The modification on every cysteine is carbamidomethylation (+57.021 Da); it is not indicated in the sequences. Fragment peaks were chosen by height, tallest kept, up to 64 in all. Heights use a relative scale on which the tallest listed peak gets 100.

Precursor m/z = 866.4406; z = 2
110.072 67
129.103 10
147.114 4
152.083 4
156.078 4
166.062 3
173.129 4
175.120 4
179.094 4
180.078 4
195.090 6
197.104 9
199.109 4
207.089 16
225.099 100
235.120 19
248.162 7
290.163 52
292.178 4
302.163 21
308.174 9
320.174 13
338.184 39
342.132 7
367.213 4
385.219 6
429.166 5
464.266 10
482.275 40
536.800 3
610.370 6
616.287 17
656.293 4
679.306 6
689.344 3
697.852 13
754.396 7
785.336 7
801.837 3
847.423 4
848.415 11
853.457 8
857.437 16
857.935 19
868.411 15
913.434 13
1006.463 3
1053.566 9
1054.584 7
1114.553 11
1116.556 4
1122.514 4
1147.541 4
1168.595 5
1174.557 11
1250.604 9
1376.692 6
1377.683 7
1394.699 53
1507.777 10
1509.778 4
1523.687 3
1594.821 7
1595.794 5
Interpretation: HSLPEDSINEKPHTK
Estimated probability: 99%
Competing matches: none close
Theoretical neutral mass: 1730.8588 Da; Error: +4.6 ppm; Cleavages seen: 11 of 14; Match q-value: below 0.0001; Source protein: Protein-serine/threonine kinase (PDK2, A0A1D8PTU9); Organism: Candida albicans; Observed mass: 1730.867 Da
Identified fragments: 110.072 Imm-H; 129.103 y1-H2O+; 147.114 y1+; 197.104 a2+; 207.089 b2-H2O+; 225.099 b2+; 235.120 int. PH; 248.162 y2+; 320.174 b3-H2O+; 338.184 b3+; 342.132 int. PED; 367.213 y3-H2O+; 385.219 y3+; 429.166 int. PEDS; 464.266 y4-H2O+; 482.275 y4+; 610.370 y5+; 656.293 int. PEDSIN; 679.306 b6+; 689.344 y12-NH3++; 697.852 y12++; 754.396 y13++; 853.457 y7+; 857.437 precursor-H2O++; 857.935 precursor-NH3++; 1053.566 y9+; 1122.514 b10+; 1168.595 y10+; 1250.604 b11+; 1376.692 y12-H2O+; 1377.683 y12-NH3+; 1394.699 y12+; 1507.777 y13+; 1594.821 y14+

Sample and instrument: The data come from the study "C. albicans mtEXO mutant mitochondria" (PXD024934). Sample from Candida albicans. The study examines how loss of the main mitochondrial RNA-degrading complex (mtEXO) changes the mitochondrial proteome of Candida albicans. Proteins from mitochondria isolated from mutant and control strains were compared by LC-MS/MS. Sample conditions: material: isolated mitochondria; extract: FASP trypsin digest. The proteins were cleaved with trypsin. The instrument in this experiment was LTQ Orbitrap Elite; ions were fragmented by HCD.